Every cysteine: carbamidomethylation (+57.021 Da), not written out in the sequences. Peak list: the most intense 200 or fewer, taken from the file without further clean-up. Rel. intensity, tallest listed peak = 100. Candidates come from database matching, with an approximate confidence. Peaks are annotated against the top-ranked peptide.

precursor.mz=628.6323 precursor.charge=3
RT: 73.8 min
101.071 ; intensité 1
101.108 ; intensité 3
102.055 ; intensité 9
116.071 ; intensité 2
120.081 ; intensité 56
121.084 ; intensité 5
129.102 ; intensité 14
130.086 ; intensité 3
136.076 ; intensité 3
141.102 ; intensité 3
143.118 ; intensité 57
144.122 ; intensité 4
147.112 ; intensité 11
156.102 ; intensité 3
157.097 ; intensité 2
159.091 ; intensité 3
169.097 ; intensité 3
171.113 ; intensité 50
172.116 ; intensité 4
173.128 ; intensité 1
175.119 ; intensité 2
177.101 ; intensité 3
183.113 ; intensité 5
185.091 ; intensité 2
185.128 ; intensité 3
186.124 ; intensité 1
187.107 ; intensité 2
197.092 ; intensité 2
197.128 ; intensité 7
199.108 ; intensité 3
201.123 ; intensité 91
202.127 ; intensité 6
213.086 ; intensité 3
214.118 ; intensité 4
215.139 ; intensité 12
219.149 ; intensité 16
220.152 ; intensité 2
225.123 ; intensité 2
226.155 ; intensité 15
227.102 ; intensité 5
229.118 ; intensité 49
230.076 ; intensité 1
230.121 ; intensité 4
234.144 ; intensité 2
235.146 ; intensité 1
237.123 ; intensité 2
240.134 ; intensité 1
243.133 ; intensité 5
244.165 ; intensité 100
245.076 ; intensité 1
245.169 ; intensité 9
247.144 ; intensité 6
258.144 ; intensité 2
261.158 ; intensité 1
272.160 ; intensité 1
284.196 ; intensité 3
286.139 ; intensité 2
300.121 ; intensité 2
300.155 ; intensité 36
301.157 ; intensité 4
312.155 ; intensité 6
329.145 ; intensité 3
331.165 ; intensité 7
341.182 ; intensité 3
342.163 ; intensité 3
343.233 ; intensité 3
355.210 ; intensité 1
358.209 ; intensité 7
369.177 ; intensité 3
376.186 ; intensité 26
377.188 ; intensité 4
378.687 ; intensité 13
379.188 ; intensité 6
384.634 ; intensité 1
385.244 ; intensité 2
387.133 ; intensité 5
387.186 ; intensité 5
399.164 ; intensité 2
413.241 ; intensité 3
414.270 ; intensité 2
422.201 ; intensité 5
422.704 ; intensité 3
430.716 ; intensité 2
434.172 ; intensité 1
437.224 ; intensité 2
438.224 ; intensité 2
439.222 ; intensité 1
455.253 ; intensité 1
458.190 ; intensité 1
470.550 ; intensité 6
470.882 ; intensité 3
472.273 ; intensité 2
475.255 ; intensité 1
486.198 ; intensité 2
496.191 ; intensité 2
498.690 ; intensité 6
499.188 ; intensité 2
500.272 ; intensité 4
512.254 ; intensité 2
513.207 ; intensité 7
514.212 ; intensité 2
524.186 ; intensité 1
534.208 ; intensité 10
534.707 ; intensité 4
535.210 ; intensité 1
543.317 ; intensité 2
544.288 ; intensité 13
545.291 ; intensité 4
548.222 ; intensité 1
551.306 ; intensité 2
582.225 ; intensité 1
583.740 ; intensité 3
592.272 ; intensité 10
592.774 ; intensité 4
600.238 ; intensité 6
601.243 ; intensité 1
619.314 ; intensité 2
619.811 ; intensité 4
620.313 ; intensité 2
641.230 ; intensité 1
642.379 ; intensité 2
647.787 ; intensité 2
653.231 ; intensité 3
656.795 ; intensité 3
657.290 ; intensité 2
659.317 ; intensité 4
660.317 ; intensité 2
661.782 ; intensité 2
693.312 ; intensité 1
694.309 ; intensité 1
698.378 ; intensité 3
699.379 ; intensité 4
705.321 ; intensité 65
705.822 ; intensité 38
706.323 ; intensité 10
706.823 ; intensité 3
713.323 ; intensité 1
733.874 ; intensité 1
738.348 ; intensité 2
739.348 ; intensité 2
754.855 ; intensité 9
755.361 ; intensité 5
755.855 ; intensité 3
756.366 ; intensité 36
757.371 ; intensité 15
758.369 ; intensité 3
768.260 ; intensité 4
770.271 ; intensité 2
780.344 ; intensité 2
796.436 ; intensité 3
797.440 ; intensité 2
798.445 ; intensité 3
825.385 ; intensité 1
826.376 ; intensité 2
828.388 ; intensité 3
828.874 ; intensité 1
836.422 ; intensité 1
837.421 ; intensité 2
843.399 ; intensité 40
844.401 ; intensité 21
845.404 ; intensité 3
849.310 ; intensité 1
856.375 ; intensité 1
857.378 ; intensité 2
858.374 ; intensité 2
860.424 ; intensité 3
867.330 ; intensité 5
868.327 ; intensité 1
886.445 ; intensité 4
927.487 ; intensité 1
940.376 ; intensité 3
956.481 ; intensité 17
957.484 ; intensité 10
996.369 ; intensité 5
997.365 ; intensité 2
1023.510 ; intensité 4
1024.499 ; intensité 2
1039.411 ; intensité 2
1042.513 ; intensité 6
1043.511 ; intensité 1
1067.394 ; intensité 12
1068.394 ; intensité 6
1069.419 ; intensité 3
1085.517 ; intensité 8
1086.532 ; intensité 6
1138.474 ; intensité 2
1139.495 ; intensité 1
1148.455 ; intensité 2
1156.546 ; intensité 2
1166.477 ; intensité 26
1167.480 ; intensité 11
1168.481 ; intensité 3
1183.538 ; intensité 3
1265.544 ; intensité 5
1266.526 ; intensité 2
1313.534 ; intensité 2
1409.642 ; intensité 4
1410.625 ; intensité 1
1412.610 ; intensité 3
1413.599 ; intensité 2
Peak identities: y1 +K (147.112) | y2 +P (244.165) | y3 +V (343.233) | y4 +A (414.270) | y5 +E (543.317) | y5^2+ (272.160) | y6 +V (642.379) | y8 +ED (886.445) | y9 +H (1023.510) | y9^2+ (512.254) | y10 +C (1183.538) | y10^2+ (592.272) | y11^2+ +E (656.795) | y12 +P (1409.642) | y12^2+ (705.321) | y13^2+ +V (754.855) | y14^2+ +F (828.388) | b2 +DL (229.118) | b3 +F (376.186) | b4 +V (475.255) | y1-H2O (129.102) | y1-NH3 (130.086) | y2-H2O (226.155) | y11-H2O^2+ (647.787) | a2 (201.123) | internal-AV-CO (143.118) | internal-AV (171.113) | internal-VP (197.128) | internal-PE-CO (199.108) | internal-FV-CO (219.149) | internal-PE (227.102) | internal-ED (245.076) | internal-FV (247.144) | internal-LF (261.158) | internal-VEA (300.155) | internal-PEC (387.133) | internal-VPEC (486.198) | internal-PECHE (653.231) | internal-PECHED (768.260) | imm K (101.108) | imm E (102.055) | imm F (120.081) | imm F 13C (121.084) | internal-AV-CO 13C (144.122) | internal-AV 13C (172.116) | a2 13C (202.127) | internal-FV-CO 13C (220.152) | b2 13C (230.121) | y2 13C (245.169) | internal-VEA 13C (301.157) | b3 13C (377.188) | y10^2+ 13C (592.774) | y11^2+ 13C (657.290) | y12^2+ 13C (705.822) | y12^2+ 13C2 (706.323) | y12^2+ 13C3 (706.823) | y13^2+ 13C (755.361)
Assignment: DLFVPECHEDVEAVPK
How sure: 0.99
Theoretical neutral mass: 1882.8771 Da; Precursor mass error: -1.1 ppm; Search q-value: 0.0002; Neutral mass: 1882.875 Da; Order taken from the database: D1-L2, E9-D10

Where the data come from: Sampled organism(s): Marchantia polymorpha. Sample details: run type: fraction series; material: thallus with rhizoids; pooled conditions: Tak-1, Tak-2, Mpfer-1, Mpmri-1; extract: strong cation exchange fractionation; fraction: SCX fraction 6. Protease: trypsin. Precursors were fragmented using HCD; instrument: Q Exactive Plus.